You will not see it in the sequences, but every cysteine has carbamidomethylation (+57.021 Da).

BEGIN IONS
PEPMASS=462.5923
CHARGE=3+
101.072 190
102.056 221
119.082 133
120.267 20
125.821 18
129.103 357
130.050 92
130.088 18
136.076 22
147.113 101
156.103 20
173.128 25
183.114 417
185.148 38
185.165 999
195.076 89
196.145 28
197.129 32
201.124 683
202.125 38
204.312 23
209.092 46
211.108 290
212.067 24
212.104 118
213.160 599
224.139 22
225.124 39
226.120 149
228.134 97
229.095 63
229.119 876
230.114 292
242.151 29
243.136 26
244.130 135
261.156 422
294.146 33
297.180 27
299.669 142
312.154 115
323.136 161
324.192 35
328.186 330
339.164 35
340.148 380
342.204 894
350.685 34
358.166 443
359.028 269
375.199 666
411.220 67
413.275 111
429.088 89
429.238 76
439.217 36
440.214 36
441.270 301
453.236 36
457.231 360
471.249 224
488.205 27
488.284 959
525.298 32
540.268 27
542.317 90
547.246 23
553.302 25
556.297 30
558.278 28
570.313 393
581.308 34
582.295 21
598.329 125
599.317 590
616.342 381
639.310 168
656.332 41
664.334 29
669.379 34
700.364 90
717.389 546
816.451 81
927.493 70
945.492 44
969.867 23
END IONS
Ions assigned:
147.11: y1 +K
261.16: y2 +N
375.20: y3 +N
488.28: y4 +L
616.34: y5 +Q
717.39: y6 +T
816.45: y7 +V
945.49: y8 +E
213.16: b2 +IV
342.20: b3 +E
441.27: b4 +V
570.31: b5 +E
669.38: b6 +V
129.10: y1-H2O
130.09: y1-NH3
244.13: y2-NH3
599.32: y5-NH3
700.36: y6-NH3
350.69: y6-NH3(2+)
927.49: y8-H2O
324.19: b3-H2O
185.17: a2
413.28: a4
542.32: a5
173.13: int. VT-CO
183.11: int. VT-H2O
201.12: int. VT
211.11: int. VE-H2O
212.10: int. TQ-H2O
228.13: int. LN
229.10: int. NN
229.12: int. VE
230.11: int. TQ
242.15: int. QL
328.19: int. VEV
429.24: int. VEVT
457.23: int. VEVE
101.07: immonium Q
102.06: immonium E
202.13: int. VT iso1
Suggested sequence: IVEVEVTQLNNK (prob. 0.99)
PTMs: none | Mass error: -0.8 ppm | Organism: Sordaria macrospora | Measured neutral mass: 1384.755 Da | Order taken from the database: I1-V2

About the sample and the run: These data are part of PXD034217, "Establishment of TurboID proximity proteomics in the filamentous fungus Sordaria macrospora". Source organism: Sordaria macrospora. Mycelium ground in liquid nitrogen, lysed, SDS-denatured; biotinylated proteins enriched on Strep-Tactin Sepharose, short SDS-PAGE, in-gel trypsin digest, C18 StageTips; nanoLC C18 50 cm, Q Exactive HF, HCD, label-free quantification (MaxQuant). Experimental condition: material: mycelium; medium: Sordaria Westergaard's medium with 50 nM biotin and 40 mg/L arginine; time: 4 days growth; treatment: biotin boost 10 µM, 30 min; extract: biotin affinity purification (Strep-Tactin). Peptides were generated by digestion with trypsin. Instrument of acquisition: Q Exactive HF. Peaks come from MaxQuant's processed lists, in which most multiply charged fragments are given as 1+.